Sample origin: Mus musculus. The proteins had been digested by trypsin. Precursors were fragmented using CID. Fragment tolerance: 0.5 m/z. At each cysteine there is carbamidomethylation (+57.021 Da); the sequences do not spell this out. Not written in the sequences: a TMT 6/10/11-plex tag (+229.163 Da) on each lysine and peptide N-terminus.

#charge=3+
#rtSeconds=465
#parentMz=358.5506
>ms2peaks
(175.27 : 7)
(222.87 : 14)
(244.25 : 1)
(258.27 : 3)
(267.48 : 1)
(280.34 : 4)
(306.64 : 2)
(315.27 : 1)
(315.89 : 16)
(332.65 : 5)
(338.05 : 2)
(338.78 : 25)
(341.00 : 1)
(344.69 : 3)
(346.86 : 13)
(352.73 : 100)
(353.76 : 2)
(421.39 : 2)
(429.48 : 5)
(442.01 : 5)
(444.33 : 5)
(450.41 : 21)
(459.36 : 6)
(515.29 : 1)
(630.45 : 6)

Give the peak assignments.
ion	m/z
y1 +R	175.27
y4²⁺ +NNR	280.34
y5 +A	630.45
y5²⁺	315.89
b2 +TL	444.33
b2²⁺	222.87
b6²⁺	450.41
precursor-H2O³⁺	352.73

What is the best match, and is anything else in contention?
TLANNRR
Posterior probability: 95%
Other candidates: n/a

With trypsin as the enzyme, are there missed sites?
1 (after R6).

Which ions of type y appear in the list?
y1, y4 and y5.

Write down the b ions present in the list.
b2 and b6.

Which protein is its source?
Metabotropic glutamate receptor 8 (Grm8, P47743), residues 349 to 355.